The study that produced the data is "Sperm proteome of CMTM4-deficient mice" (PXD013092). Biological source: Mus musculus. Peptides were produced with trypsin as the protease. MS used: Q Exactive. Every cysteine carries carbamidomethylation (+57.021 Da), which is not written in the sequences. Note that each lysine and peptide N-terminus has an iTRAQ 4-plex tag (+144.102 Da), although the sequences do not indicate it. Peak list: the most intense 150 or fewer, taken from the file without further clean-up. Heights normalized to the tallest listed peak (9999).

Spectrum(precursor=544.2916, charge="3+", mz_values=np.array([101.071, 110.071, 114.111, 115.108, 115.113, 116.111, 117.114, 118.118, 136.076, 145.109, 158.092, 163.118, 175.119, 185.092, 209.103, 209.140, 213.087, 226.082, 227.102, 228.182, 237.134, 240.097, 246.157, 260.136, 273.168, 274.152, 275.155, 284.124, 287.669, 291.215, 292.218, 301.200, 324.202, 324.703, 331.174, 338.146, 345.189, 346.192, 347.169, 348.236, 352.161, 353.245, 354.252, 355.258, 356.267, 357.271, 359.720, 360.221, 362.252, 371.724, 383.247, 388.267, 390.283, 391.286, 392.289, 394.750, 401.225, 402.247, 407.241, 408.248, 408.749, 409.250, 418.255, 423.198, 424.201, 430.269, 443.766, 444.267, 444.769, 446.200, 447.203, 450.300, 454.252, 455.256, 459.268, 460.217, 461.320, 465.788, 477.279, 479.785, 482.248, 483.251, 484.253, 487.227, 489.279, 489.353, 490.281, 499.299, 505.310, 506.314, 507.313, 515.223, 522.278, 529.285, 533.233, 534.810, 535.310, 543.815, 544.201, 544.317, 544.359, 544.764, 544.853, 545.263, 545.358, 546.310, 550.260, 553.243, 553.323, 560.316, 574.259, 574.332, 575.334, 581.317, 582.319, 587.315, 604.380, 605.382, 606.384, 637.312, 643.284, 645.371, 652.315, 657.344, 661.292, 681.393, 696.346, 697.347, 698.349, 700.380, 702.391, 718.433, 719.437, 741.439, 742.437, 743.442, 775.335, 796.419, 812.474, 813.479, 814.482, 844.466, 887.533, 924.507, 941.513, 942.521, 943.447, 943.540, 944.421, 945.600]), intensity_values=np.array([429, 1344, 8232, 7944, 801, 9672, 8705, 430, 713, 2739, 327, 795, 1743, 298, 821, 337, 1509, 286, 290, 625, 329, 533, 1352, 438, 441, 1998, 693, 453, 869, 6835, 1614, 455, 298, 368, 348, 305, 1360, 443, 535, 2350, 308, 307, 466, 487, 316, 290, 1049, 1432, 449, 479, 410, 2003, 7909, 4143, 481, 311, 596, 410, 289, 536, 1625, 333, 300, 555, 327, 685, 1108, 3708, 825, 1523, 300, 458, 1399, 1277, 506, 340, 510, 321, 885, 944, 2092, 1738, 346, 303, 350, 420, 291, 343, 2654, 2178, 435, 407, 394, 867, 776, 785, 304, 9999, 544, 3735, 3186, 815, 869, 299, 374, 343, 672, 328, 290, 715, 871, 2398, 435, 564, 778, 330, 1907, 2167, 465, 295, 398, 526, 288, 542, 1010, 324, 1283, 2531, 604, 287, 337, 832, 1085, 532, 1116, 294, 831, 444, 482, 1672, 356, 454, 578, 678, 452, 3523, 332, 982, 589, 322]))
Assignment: QQQQQQNDVVK (strong, 90%)
Formula: C62[13C]6H115N21[15N]2O23 | Calculated monoisotopic mass: 1629.8678 Da | Mass error: -9.1 ppm | Intensity explained: 36% | Cleavages seen: 8 of 10 | Stretches of unproven order: Q5-N7
Assigned peaks: 101.071 = imm(Q), 114.111 = reporter ion, 115.108 = reporter ion, 115.113 = reporter ion, 116.111 = reporter ion, 117.114 = reporter ion, 118.118 = reporter ion isotope, 145.109 = whole tag, 273.168 = b1+, 291.215 = y1+, 292.218 = y1+ isotope, 390.283 = y2+, 391.286 = y2+ isotope, 392.289 = y2+ 2nd isotope, 401.225 = b2+, 489.353 = y3+, 529.285 = b3+, 604.380 = y4+, 657.344 = b4+